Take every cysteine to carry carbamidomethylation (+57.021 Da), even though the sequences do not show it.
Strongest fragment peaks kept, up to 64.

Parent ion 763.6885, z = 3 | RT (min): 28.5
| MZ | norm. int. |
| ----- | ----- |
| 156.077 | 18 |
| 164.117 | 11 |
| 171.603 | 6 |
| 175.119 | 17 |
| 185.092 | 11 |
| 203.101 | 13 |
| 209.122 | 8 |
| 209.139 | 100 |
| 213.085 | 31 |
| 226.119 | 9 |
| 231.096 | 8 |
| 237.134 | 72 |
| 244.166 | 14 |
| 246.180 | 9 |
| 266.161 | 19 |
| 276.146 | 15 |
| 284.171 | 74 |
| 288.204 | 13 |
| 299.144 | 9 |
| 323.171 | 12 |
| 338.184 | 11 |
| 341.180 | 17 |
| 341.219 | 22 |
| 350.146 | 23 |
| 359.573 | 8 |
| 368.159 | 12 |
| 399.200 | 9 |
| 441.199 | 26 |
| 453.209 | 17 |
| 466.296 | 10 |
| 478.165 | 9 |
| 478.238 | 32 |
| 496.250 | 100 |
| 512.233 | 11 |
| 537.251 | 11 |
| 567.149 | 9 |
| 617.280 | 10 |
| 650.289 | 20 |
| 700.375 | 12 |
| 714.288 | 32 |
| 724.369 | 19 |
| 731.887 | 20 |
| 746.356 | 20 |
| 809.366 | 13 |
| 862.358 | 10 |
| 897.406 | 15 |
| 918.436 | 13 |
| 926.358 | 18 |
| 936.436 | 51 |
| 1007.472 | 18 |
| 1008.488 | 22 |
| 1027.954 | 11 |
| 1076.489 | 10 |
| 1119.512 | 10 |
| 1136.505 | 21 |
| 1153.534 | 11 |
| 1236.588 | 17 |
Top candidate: HVTDM[Oxidation]NPDKVEAPDLDPDHK
Assignment confidence: 0.99
Modified residues: oxidation on M5 | Molecular formula: C96H149N27O36S | Theoretical neutral mass: 2288.0379 Da | Mass error: +2.5 ppm | Intensity explained: 67% | Neutral mass: 2288.044 Da | Order not shown by the fragments: M5-N6, P7-D8, K9-V10, P13-D14, L15-D16, H19-K20
Matched peaks:
m/z 284.171: y2
m/z 399.200: y3
m/z 496.250: y4
m/z 724.369: y6
m/z 936.436: y8
m/z 1007.472: y9
m/z 1136.505: y10
m/z 1076.489: y19++
m/z 237.134: b2
m/z 338.184: b3
m/z 453.209: b4
m/z 714.288: b6
m/z 926.358: b8
m/z 1153.534: b10
m/z 897.406: b16++
m/z 266.161: y2-H2O
m/z 478.238: y4-H2O
m/z 918.436: y8-H2O
m/z 1119.512: y10-NH3
m/z 650.289: b6-CH4SO
m/z 209.139: a2
m/z 185.092: int. PD-CO
m/z 213.085: int. PD
m/z 341.180: int. PDK
m/z 350.146: int. PDH
m/z 441.199: int. PDLD

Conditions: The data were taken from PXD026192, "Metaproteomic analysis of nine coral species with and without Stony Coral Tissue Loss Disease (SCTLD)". Conditions of this sample: organism: Meandrina meandrites; material: coral nubbin (tissue with skeleton). Proteins were proteolysed with trypsin. Measured on Orbitrap Fusion Lumos.